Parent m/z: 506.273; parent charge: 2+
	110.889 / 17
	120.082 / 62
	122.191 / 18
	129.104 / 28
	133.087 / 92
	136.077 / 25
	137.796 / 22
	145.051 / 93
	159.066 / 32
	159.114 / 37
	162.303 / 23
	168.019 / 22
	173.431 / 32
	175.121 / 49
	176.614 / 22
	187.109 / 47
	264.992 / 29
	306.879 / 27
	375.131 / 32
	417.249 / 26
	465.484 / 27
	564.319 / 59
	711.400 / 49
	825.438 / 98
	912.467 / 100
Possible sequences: {"VSNFFLER": "99%"}
Mods: none; Monoisotopic mass: 1010.5185 Da; Explained intensity: 45%; Bonds covered: 5 of 7
Fragment matches: 175.121 is y1, 417.249 is y3, 564.319 is y4, 825.438 is y6, 912.467 is y7, 187.109 is b2, 159.114 is a2, 120.082 is F immonium

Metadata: Protease for the digest: trypsin. Measured on Orbitrap Fusion (HCD).